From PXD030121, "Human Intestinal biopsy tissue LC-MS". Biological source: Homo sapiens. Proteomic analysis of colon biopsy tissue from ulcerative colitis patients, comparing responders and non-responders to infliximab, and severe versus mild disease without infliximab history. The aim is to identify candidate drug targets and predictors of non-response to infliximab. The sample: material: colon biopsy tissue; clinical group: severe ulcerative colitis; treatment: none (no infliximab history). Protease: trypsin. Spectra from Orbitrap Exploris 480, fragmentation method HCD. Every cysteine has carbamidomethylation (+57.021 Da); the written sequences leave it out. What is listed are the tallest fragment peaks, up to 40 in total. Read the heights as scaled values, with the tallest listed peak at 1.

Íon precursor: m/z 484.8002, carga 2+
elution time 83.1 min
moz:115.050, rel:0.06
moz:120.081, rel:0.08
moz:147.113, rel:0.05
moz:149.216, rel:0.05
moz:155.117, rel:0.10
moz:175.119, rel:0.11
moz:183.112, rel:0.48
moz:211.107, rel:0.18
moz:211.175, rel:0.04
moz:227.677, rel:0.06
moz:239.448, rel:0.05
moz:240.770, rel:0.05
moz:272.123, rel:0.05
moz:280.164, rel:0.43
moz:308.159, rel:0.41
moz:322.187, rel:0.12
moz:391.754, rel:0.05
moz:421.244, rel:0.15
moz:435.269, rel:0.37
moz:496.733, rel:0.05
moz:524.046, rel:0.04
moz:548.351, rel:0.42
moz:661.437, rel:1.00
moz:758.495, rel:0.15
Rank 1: D(-h2o)LPLLLFR
P(correct): 0.90
Modified residues: dehydration on D1
Mass error: +0.4 ppm
Bonds covered: 6 of 7
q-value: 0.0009
Observed mass: 967.586 Da
Annotated peaks:
* 120.081 = imm. F
* 175.119 = y1
* 183.112 = a2
* 211.107 = b2
* 280.164 = a3
* 308.159 = b3
* 322.187 = y2
* 421.244 = b4
* 435.269 = y3
* 548.351 = y4
* 661.437 = y5
* 758.495 = y6